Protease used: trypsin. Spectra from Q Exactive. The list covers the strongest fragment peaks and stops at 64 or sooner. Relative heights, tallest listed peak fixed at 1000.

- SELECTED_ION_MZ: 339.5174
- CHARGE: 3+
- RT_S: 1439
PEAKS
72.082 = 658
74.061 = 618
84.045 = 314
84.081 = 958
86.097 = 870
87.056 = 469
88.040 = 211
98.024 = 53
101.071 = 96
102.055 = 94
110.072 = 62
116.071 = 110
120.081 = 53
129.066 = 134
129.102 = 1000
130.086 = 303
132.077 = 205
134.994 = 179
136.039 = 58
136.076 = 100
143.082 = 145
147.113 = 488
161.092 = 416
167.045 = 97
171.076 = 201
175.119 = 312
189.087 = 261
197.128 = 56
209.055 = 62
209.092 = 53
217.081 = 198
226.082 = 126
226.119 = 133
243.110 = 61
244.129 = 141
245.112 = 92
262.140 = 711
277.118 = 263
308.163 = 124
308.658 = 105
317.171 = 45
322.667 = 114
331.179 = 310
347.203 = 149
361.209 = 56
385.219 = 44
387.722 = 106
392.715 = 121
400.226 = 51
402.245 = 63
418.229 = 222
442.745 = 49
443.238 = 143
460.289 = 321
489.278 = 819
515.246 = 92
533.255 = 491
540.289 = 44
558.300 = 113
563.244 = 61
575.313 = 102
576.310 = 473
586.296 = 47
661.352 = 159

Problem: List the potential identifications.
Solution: {"NQIKDGVDK": "secure"}

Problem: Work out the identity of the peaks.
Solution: {"y1-H2O": 129.10, "immonium K-NH3": 84.08, "immonium L/I": 86.10, "y2": 262.14, "immonium V": 72.08, "y1(2+)": 74.06, "y5": 533.26, "y1": 147.11, "a1": 87.06, "immonium Q-NH3": 84.05, "y6(2+)": 331.18, "y1-NH3": 130.09, "y4": 418.23, "immonium D": 88.04, "y6": 661.35, "y8-NH3(2+)": 443.24, "y2-H2O": 244.13, "b2-NH3": 226.08, "y6-NH3(2+)": 322.67, "y7(2+)": 387.72, "immonium Q": 101.07, "y5-H2O": 515.25, "y2-NH3": 245.11, "b2": 243.11, "y3": 361.21, "y8-H2O(2+)": 442.75}

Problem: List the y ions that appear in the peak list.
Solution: y1, y2, y3, y4, y5, y6 and y7.

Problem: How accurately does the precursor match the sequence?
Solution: Calculated m/z 339.5172 implies an error of +0.5 ppm.

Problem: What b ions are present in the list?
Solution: b2.